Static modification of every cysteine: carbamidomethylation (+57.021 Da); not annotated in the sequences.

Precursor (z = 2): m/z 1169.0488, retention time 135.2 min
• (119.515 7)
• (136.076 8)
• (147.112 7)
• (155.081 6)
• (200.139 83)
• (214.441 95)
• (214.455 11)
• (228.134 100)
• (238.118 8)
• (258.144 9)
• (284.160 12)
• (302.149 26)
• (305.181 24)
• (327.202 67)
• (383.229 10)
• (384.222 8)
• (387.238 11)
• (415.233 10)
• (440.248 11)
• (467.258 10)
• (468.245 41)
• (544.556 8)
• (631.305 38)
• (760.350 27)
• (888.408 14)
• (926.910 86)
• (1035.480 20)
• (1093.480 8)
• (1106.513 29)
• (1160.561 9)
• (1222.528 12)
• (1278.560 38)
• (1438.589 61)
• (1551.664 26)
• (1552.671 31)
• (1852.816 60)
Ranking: not identified
Precursor neutral mass: 2336.083 Da

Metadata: Recorded for this sample: organism: microbial mat metagenome (Epsilon- and Gammaproteobacteria); material: filamentous microbial biofilm; setting: shallow-water marine gas vent, about 3 m depth; extract: total protein, Laemmli buffer and urea, in-gel trypsin digest; method: label-free nanoLC-MS/MS, C18, Q Exactive HF, data-dependent acquisition. The enzyme used for digestion was trypsin.